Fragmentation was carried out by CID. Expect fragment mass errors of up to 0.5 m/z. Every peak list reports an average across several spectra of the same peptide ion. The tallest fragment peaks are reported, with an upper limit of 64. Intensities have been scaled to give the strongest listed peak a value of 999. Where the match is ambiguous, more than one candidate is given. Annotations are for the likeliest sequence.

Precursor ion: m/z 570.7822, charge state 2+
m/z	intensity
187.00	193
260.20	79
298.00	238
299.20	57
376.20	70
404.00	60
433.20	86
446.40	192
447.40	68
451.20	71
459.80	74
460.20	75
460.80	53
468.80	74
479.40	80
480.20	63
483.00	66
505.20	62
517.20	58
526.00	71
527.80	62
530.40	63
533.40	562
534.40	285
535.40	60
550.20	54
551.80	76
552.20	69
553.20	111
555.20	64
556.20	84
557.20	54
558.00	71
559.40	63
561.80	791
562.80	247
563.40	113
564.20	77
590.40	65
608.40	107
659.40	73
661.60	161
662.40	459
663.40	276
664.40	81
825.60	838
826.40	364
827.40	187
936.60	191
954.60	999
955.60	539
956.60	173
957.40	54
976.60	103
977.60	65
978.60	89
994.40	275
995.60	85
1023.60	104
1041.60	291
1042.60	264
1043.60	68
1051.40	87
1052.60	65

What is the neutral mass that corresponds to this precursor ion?
Neutral mass: 1139.550 Da; formula: (m/z − 1.00728) × 2.

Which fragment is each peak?
260.20,y2+
446.40,y3+
533.40,y4+
662.40,y5+
825.60,y6+
954.60,y7+
1041.60,y8+
479.40,b4+
608.40,b5+
936.60,y7-H2O+
1023.60,y8-H2O+
590.40,b5-H2O+
976.60,b8-H2O+
561.80,precursor-H2O++
447.40,y3+ 13C
826.40,y6+ 13C
955.60,y7+ 13C
977.60,b8-H2O+ 13C

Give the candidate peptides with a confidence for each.
VSEYESWIK
Match confidence: confident

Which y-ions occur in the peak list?
y2, y3, y4, y5, y6, y7 and y8.

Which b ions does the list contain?
b4 and b5.

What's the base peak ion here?
The signal at m/z 954.60 is annotated y7+: the last 7 residues (EYESWIK), charge 1+.

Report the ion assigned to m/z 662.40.
The ion observed at m/z 662.40 is y5+. It represents the last 5 residues (ESWIK), charge 1+.